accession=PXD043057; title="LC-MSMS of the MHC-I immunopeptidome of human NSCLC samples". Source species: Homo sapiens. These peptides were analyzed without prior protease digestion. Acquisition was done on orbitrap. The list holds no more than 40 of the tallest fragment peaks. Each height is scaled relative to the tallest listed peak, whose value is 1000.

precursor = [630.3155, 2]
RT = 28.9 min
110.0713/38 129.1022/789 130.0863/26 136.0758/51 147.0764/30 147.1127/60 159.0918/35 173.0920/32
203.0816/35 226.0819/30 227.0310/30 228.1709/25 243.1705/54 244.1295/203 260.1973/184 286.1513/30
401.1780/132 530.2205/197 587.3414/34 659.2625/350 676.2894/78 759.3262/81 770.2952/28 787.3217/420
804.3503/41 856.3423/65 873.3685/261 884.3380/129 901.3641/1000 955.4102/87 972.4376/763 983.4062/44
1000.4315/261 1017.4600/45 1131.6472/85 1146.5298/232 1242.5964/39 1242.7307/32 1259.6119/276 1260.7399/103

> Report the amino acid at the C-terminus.
Residue: leucine or isoleucine (L/I).

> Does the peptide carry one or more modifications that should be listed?
No reportable modification.

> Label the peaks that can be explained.
260.1973 (y2); 286.1513 (b2); 401.1780 (b3); 530.2205 (b4); 659.2625 (b5); 787.3217 (b6); 901.3641 (b7); 1000.4315 (b8); 243.1705 (y2-17); 770.2952 (b6-17); 884.3380 (b7-17); 983.4062 (b8-17); 759.3262 (a6); 873.3685 (a7); 972.4376 (a8); 228.1709 (VK internal)

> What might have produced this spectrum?
#1 REDEEQNVKL (very strong)

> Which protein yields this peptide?
Coiled-coil domain-containing protein 93 (CCDC93, Q567U6), residues 18 to 27.

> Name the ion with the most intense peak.
The peak at m/z 901.3641 is b7: the first 7 residues (REDEEQN), charge 1+.

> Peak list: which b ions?
b2, b3, b4, b5, b6, b7 and b8.